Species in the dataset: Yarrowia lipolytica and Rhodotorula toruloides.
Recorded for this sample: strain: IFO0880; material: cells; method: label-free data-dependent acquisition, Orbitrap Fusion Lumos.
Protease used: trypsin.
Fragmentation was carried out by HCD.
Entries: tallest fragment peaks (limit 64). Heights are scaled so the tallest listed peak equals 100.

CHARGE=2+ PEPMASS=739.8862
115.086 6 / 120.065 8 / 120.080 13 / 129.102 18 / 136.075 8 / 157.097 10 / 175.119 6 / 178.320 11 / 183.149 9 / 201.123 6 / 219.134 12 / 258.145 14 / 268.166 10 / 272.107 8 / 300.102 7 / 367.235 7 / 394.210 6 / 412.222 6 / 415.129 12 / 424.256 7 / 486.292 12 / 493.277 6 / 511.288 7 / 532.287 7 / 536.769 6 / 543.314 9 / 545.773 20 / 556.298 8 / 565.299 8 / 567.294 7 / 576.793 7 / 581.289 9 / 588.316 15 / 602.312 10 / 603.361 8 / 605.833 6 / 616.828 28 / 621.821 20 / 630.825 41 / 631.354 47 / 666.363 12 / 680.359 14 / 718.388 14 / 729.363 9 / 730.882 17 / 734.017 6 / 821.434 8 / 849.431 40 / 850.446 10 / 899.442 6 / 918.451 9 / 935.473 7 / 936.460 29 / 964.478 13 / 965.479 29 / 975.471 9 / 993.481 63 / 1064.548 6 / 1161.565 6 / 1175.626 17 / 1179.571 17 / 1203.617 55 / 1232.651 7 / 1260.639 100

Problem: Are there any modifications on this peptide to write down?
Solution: Negative.

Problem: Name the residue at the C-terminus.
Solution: Threonine, written T.

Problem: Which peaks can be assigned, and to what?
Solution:
120.065	y1
219.134	y2
486.292	y5
543.314	y6
532.287	b4
631.354	b5
718.388	b6
849.431	b7
936.460	b8
993.481	b9
545.773	b10^2+
1203.617	b11
602.312	b11^2+
1260.639	b12
630.825	b12^2+
680.359	b13^2+
201.123	y2-H2O
258.145	y3-H2O
918.451	b8-H2O
975.471	b9-H2O
536.769	b10-H2O^2+
621.821	b12-H2O^2+
603.361	a5
821.434	a7
1175.626	a11
1232.651	a12
730.882	precursor-H2O^2+
129.102	internal-GV-CO
157.097	internal-GV
268.166	internal-GPL
367.235	internal-PLGV
120.080	imm(F)

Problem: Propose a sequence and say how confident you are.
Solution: LRDFVSMSGPLGVT
Chance of being right: 99%

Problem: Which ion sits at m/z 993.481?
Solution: The annotation at m/z 993.481 is b9, which stands for the first 9 residues (LRDFVSMSG), charge 1+.